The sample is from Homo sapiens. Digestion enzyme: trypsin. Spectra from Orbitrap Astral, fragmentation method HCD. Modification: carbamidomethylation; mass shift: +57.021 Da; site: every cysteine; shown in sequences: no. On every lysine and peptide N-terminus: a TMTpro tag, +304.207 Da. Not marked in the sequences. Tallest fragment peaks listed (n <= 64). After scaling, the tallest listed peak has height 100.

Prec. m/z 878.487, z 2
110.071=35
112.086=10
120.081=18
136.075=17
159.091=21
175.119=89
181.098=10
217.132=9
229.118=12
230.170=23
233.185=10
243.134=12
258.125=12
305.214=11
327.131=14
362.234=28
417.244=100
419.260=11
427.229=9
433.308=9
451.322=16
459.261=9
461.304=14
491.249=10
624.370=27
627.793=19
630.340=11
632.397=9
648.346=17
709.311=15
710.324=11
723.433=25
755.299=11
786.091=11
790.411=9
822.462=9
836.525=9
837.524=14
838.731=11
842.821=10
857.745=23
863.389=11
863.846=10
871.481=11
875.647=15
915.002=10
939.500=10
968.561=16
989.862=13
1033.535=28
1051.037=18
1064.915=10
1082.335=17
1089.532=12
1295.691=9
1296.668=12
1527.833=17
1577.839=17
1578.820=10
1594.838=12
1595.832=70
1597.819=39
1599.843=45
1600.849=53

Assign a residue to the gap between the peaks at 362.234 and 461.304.
With a residue mass of 99.068, valine (V) matches the gap of 99.070.

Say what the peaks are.
- y1+, 175.119
- y3+, 417.244
- y9+, 1033.535
- y11+, 1295.691
- y11++, 648.346
- b1+, 362.234
- b2+, 461.304
- b3+, 624.370
- b4+, 723.433
- b5+, 836.525
- a2+, 433.308
- Imm-R-NH3, 112.086
- Imm-Y, 136.075
- intact tag, 305.214

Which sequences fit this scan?
GVYVLMSGLDLER
Conf.: 99%